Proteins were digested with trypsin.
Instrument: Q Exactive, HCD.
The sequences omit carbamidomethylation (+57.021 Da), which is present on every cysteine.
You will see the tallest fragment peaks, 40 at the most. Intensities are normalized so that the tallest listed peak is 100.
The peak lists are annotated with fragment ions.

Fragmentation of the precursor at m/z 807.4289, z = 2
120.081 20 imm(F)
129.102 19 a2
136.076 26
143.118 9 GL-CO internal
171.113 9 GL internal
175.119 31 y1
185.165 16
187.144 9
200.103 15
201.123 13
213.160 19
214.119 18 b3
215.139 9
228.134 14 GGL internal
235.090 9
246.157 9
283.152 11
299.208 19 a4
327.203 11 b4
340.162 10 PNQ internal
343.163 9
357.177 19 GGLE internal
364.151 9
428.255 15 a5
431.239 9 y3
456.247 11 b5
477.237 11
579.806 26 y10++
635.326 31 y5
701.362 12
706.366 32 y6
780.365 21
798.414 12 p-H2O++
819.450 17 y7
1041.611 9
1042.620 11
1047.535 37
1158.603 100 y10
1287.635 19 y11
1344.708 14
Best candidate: VGGLEPNQLAGFQQR
Estimated confidence: 99%
Not ruled out: none
Chemical formula: C70H112N22O22
Calculated mass: 1612.8322 Da
Error: +6.9 ppm
Bonds covered: 8 of 14
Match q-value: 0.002
Neutral mass: 1612.843 Da
Stretches of unproven order: V1-G3, P6-Q8, G11-F12